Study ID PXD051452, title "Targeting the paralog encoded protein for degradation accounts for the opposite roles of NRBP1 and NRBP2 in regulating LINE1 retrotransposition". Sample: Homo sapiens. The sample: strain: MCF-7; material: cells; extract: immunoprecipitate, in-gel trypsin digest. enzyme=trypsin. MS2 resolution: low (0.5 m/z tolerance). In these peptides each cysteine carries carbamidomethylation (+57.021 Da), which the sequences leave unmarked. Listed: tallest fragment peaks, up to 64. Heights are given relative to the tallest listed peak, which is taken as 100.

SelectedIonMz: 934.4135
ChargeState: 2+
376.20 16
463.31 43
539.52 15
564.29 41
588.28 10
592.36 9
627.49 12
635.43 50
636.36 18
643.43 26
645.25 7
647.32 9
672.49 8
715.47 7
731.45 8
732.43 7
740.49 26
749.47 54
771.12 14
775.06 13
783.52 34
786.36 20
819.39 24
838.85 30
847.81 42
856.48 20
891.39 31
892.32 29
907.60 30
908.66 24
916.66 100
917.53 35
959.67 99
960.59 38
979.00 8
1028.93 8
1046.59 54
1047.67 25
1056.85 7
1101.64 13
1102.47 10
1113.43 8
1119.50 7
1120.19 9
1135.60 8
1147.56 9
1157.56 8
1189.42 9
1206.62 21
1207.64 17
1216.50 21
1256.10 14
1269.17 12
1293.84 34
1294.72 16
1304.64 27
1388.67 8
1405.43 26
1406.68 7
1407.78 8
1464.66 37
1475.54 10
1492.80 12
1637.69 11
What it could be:
1) SSGATGNSCSPLNATSGSGR, 99%
Elemental formula: C70H118N26O32S; Calculated monoisotopic mass: 1866.8126 Da; Mass error: -0.1 ppm; Explained intensity: 59%; Protein match: Spindle and centriole-associated protein 1 (SPICE1, Q8N0Z3); Residues: 810-829; Taxon: Homo sapiens; Measured neutral mass: 1866.812 Da
Annotated peaks: y4 at 376.20 | y5 at 463.31 | y6 at 564.29 | y7 at 635.43 | y7 iso1 at 636.36 | b8-NH3 at 645.25 | y13^2+ at 647.32 | y8-H2O at 731.45 | y8 at 749.47 | y16^2+ at 783.52 | y18^2+ at 847.81 | b10-H2O or y19^2+ at 891.39 | y10 at 959.67 | y10 iso1 at 960.59 | y11 at 1046.59 | y11 iso1 at 1047.67 | b12-H2O at 1101.64 | b12-H2O iso1 at 1102.47 | b12 at 1119.50 | y12 at 1206.62 | y12 iso1 at 1207.64 | b13-NH3 at 1216.50 | y13 at 1293.84 | y13 iso1 at 1294.72 | b14 at 1304.64 | b15-NH3 at 1388.67 | b15 at 1405.43 | y14 at 1407.78 | y15 at 1464.66 | b16-NH3 at 1475.54 | b16 at 1492.80